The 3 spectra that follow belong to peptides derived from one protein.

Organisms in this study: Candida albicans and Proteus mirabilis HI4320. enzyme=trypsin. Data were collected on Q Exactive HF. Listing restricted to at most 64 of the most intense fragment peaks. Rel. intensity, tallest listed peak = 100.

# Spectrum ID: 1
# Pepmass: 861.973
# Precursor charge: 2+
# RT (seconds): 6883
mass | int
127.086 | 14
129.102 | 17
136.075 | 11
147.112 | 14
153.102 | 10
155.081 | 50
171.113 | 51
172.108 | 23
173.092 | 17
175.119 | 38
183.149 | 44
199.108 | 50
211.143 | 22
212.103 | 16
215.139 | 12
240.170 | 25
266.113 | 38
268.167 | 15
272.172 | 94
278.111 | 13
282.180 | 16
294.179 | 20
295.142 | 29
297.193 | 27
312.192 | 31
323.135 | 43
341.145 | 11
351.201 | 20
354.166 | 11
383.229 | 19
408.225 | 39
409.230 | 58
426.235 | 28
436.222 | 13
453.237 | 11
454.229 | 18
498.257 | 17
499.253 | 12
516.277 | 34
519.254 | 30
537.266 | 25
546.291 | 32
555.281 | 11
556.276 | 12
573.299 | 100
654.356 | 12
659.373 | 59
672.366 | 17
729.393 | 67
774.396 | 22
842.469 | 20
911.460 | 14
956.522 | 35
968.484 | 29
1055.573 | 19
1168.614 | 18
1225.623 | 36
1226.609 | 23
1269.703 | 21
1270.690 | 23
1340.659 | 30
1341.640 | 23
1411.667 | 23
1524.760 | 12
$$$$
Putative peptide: EGPGITLVNIGVGPSNAK, 99%
Interpreted peaks: 129.102 y(1)-H2O | 147.112 y(1) | 212.103 internal-GPG | 266.113 b(3)-H2O | 268.167 internal-PGI | 323.135 b(4)-H2O | 341.145 b(4) | 426.235 a(5) | 436.222 b(5)-H2O | 454.229 b(5) | 499.253 y(5)-NH3 | 516.277 y(5) | 537.266 b(6)-H2O | 555.281 b(6) | 556.276 y(6)-NH3 | 573.299 y(6) | 654.356 y(7)-H2O | 672.366 y(7) | 729.393 y(8) | 842.469 y(9) | 956.522 y(10) | 1055.573 y(11) | 1269.703 y(13)

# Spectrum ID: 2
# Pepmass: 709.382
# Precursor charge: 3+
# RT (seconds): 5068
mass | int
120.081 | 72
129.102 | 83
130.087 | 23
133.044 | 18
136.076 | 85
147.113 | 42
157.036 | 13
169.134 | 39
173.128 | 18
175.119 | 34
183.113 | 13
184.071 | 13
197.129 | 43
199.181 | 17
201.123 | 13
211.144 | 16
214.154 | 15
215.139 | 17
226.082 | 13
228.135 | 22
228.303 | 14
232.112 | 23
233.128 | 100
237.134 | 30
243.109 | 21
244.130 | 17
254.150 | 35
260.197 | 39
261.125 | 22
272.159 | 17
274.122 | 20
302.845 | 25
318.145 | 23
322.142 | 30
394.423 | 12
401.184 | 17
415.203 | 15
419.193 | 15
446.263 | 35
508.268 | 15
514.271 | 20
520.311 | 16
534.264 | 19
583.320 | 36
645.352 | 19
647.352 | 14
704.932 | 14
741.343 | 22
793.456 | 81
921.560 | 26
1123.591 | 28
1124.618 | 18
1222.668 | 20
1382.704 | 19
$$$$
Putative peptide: VPYGTLLC[+57.0215]VSDKPLHGEIK, 99%
Interpreted peaks: 129.102 y(1)-H2O | 130.087 y(1)-NH3 | 133.044 C(cam) immonium | 136.076 Y immonium | 147.113 y(1) | 169.134 a(2) | 197.129 b(2) | 254.150 internal-GTL-H2O | 260.197 y(2) | 272.159 internal-GTL | 318.145 internal-PYG | 322.142 internal-YGT | 419.193 internal-PYGT | 446.263 y(4) | 534.264 internal-PLHGE | 583.320 y(5) | 647.352 internal-PLHGEI | 793.456 y(7) | 921.560 y(8) | 1123.591 y(10) | 1222.668 y(11) | 1382.704 y(12)

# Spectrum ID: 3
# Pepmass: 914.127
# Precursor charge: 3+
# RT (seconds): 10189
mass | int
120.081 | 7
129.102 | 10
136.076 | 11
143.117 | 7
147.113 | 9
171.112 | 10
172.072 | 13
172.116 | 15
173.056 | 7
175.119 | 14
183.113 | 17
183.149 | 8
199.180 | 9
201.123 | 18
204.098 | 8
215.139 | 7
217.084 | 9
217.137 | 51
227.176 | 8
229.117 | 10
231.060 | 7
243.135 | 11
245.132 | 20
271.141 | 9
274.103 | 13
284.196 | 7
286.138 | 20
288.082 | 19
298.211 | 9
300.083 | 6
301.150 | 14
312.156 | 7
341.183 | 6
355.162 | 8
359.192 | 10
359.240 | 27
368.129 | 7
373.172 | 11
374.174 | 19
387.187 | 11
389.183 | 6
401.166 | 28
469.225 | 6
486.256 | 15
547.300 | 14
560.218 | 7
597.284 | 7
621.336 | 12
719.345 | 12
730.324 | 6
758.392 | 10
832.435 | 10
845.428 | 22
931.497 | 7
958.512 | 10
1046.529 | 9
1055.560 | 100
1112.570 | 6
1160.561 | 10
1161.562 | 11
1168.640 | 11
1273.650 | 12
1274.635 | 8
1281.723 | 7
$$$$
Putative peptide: IGDDITDGLIDDSELLPLSHFDALR, 99%
Interpreted peaks: 120.081 F immonium | 143.117 a(2) | 171.112 b(2) | 175.119 y(1) | 274.103 internal-TDG | 284.196 internal-GLI | 286.138 b(3) | 288.082 internal-GDD | 359.240 y(3) | 373.172 a(4) | 387.187 internal-ITDG | 401.166 b(4) | 597.284 b(6)-H2O | 621.336 y(5) | 730.324 b(7) | 758.392 y(6) | 845.428 y(7) | 958.512 y(8) | 1055.560 y(9) | 1168.640 y(10) | 1274.635 b(24)-H2O²⁺ | 1281.723 y(11)
Probably mixed in: YGM[+15.9949]SVLNDVLGDLMQR (2+, m/z 913.94): 368.129 b(3) | 547.300 y(4) | 719.345 y(6) | 832.435 y(7) | 931.497 y(8) | 1046.529 y(9) | 1273.650 y(11)

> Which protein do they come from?
AMP nucleosidase (amn, B4ETV0, Proteus mirabilis).

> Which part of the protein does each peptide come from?
IGDDITDGLIDDSELLPLSHFDALR (153-177), EGPGITLVNIGVGPSNAK (268-285), VPYGTLLCVSDKPLHGEIK (417-435).

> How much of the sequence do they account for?
Sequence coverage is 13% (62 of 483 residues).